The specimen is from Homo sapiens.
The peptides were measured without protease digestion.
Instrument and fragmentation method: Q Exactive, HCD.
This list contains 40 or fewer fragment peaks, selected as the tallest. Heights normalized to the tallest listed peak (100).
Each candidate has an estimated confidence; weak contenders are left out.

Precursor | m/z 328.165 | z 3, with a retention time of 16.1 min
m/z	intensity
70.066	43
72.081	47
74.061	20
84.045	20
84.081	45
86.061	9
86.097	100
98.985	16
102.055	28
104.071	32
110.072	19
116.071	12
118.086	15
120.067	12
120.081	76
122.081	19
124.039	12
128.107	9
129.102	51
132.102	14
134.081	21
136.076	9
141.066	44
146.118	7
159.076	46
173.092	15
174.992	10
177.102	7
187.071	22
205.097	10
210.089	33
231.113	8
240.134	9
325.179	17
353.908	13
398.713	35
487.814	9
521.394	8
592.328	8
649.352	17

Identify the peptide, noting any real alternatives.
#1 GEFGSEKKT (prob. 99%)

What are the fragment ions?
immonium F 120.08, a2 159.08, immonium K-17 84.08, y7^2+ 398.71, y1-18 102.06, b2 187.07, immonium E-18 84.05, immonium T 74.06, y6^2+ 325.18, y6 649.35, y2-17^2+ 116.07, y1 120.07, y5 592.33

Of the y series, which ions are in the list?
y1, y5, y6 and y7.

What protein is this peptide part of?
Pericentrin (PCNT, O95613), residues 1056 to 1064.